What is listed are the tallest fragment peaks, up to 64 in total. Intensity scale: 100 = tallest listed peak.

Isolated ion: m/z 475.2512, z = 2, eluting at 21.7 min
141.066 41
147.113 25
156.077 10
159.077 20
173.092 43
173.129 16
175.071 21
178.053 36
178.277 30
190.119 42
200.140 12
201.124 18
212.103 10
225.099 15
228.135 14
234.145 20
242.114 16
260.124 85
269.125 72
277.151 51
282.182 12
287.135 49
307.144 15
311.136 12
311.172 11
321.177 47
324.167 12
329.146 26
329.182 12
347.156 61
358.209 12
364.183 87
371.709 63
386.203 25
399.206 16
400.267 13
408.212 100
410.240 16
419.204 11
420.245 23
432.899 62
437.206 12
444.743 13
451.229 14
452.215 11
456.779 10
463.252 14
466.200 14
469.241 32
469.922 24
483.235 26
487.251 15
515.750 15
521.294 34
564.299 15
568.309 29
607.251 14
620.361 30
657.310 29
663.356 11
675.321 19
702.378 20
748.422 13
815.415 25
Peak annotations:
147.113,y1 +K
234.145,y2 +S
321.177,y3 +S
408.212,y4 +S
159.077,b2 +GT
358.209,b4 +AK
228.135,b5^2 +P
702.378,y7-H2O
141.066,b2-H2O
212.103,b3-H2O
Best match: GTAKPSSSSK, probability 0.99
PTMs: none; Theoretical neutral mass: 948.4876 Da; Share of listed intensity explained: 18%; Bonds covered: 7 of 9; Protein: Serine/threonine-protein phosphatase 2A 56 kDa regulatory subunit (Ppp2r5d, Q7TNL5); Protein's organism: Mus musculus; Order not shown by the fragments: G1-T2, A3-K4

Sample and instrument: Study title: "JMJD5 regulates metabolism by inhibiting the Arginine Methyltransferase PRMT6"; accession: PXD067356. Organisms in this study: Homo sapiens and Mus musculus. Sample conditions: genotype: JMJD5 wild type. Digested with trypsin. Run on Orbitrap Fusion Lumos, fragmented with HCD.